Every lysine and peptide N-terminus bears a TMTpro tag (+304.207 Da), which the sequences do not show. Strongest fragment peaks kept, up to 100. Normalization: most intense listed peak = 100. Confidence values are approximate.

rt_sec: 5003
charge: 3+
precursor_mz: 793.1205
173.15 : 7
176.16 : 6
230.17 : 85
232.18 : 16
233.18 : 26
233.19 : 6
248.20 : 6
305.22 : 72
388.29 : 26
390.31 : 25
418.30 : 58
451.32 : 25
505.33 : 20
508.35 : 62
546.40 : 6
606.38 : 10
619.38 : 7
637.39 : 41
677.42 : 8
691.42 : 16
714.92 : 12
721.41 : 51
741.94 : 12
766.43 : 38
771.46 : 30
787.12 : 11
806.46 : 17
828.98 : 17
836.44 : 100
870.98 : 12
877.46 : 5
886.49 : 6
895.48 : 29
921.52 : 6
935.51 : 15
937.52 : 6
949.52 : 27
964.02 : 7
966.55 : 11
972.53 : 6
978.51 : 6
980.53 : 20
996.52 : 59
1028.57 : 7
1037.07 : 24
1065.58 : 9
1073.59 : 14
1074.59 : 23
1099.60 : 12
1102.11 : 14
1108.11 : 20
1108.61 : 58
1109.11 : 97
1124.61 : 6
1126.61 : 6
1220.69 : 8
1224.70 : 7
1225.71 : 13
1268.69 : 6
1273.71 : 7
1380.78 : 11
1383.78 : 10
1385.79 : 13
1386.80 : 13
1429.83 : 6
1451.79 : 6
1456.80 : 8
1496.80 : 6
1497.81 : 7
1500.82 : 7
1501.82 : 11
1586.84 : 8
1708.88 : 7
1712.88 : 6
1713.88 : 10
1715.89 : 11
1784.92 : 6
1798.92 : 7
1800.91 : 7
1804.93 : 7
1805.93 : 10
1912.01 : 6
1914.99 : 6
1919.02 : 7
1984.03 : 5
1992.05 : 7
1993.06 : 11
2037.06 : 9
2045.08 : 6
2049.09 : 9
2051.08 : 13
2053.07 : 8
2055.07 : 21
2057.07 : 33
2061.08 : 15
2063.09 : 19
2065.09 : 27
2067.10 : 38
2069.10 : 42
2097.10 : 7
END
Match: LSTDDLKTEEEGK - high
Monoisotopic mass: 2376.3206 Da | Matched intensity: 45% | Backbone bonds with an ion: 12 of 12 | Species: Mus musculus
Peak assignments:
305.22  whole tag
390.31  a1
418.30  b1
451.32  y1
505.33  b2
508.35  y2
546.40  int(LK)
606.38  b3
619.38  y3-18
637.39  y3
691.42  b7^2+
714.92  y7^2+
721.41  b4
741.94  b8^2+
766.43  y4
771.46  y8^2+
787.12  precursor-18^3+
806.46  b9^2+
828.98  y9^2+
836.44  b5
870.98  b10^2+
877.46  y5-18
886.49  y10^2+
895.48  y5
935.51  b11^2+
949.52  b6
964.02  b12^2+
978.51  y6-18
980.53  y12^2+
996.52  y6

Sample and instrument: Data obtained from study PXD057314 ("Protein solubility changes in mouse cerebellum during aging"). Species sampled: Mus musculus. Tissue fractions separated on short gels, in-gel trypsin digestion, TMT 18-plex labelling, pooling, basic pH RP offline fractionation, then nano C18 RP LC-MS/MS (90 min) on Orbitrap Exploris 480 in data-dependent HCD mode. The sample: run type: fraction series; material: cerebellum; fraction: 64. The enzyme used for digestion was trypsin. For these measurements the instrument was Orbitrap Exploris 480 and fragmentation was done by HCD.